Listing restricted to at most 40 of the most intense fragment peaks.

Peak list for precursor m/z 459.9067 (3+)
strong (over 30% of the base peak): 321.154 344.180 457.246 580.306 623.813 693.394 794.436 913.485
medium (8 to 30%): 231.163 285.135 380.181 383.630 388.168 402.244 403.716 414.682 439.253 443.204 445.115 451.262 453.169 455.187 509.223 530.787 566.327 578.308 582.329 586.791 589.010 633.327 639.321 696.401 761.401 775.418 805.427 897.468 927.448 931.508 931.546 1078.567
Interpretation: LGEFHTIELYR
Match confidence: near certain
Modified residues: none
Calculated monoisotopic mass: 1376.7089 Da
Mass error: -7.7 ppm
Explained intensity: 53%
Backbone bonds with an ion: 6 of 10
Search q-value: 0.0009
Measured neutral mass: 1376.698 Da
Residues whose order the peaks leave open: L1-E3, L9-R11
Assigned peaks: 285.135 FH internal | 321.154 y2-NH3 | 344.180 TIE internal | 451.262 y3 | 457.246 y7-H2O 2+ | 530.787 y8-H2O 2+ | 580.306 y4 | 623.813 y10-H2O 2+ | 693.394 y5 | 794.436 y6 | 913.485 y7-H2O | 927.448 b8 | 931.508 y7 | 1078.567 y8

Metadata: The peptides result from digestion with trypsin. Mass spectrometer used: timsTOF Pro.